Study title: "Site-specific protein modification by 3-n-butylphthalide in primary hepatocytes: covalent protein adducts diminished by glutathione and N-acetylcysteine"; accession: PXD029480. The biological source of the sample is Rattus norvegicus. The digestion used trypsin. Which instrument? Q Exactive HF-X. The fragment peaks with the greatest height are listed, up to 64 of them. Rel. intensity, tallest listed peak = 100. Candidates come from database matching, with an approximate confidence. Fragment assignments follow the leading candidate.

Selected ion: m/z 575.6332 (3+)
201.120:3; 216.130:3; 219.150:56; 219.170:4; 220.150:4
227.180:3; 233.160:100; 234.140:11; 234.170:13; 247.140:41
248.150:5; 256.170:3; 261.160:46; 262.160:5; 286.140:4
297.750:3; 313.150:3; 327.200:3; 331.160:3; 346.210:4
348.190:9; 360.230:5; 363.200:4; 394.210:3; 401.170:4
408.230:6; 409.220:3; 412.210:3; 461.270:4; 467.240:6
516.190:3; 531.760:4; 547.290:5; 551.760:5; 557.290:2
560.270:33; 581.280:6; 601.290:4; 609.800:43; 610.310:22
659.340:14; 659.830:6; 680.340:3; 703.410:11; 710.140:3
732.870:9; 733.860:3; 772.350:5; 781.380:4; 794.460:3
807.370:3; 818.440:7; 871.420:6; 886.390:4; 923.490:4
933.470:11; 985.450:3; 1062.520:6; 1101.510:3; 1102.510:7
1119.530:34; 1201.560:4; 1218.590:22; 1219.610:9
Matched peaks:
m/z 216.130: y2-H2O
m/z 261.160: b2
m/z 286.140: int VGE
m/z 331.160: y3-NH3
m/z 348.190: y3
m/z 360.230: int LFV
m/z 401.170: int VGED
m/z 408.230: b3
m/z 461.270: y4
m/z 467.240: y8(2+)
m/z 531.760: y9(2+)
m/z 551.760: y10-NH3(2+)
m/z 560.270: y10(2+)
m/z 601.290: y11-NH3(2+)
m/z 609.800: y11(2+)
m/z 659.340: y12(2+)
m/z 703.410: y6
m/z 732.870: y13(2+)
m/z 781.380: b14-NH3(2+)
m/z 818.440: y7
m/z 933.470: y8
m/z 1062.520: y9
m/z 1101.510: y10-H2O
m/z 1102.510: y10-NH3
m/z 1119.530: y10
m/z 1201.560: y11-NH3
m/z 1218.590: y11
Match: FLFVVGEDDKNLNSK, 0.99
Modifications: none
Chemical formula: C78H121N19O25
Theoretical neutral mass: 1723.8781 Da
Mass error: -0.2 ppm
Specificity: one end was not made by the enzyme
Residues the ladder does not order: F1-L2, K10-N11, N13-K15